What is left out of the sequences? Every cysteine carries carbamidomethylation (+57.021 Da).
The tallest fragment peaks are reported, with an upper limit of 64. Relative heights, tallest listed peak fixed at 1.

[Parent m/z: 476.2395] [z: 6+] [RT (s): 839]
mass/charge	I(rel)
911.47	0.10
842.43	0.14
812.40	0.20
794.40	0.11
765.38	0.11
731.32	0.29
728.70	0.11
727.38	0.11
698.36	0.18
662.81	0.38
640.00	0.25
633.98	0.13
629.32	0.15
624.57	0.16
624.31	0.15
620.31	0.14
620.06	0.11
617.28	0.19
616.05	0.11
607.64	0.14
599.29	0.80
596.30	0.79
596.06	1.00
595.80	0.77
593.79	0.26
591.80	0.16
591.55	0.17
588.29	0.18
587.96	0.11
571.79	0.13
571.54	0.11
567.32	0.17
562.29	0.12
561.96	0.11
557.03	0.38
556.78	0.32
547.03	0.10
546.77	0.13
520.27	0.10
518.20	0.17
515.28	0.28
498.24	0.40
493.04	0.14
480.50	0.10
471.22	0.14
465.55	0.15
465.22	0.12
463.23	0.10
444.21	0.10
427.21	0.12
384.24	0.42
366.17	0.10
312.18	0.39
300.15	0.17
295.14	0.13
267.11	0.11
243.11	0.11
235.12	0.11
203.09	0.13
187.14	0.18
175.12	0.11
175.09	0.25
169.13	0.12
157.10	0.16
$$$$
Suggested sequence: GVAMNPVEHPHGGGNHQHIGHASTVRR [good, 90%]
Modified residues: none; Formula: C119H186N46O35S; Bonds covered: 7 of 26; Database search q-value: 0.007; Order not fixed by the main ion series: G1-V2, A3-V7, E8-H9, G12-Q17, H18-R26
Peak annotations: b(2) at 157.10, y(1) at 175.12, y(16)+++ at 561.96, y(16)+++ M+1 at 562.29, y(10)++ at 567.32, y(17)+++ at 607.64, y(18)+++ at 640.00, y(20)+++ at 728.70, y(16)++ at 842.43
Likely interfering peptide: NQM(ox)QVNVTADHR/3 at m/z 476.89, with b(2) at 243.11, y(2) at 312.18, y(3) at 427.21, y(4) at 498.24, b(4) at 518.20, y(5) at 599.29, b(5) at 617.28, y(6) at 698.36, b(6) at 731.32, y(7) at 812.40

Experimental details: Sampled organism(s): Arabidopsis thaliana. The protease used was trypsin. The peptide ions were fragmented by HCD; the mass spectrometer was Orbitrap Fusion Lumos.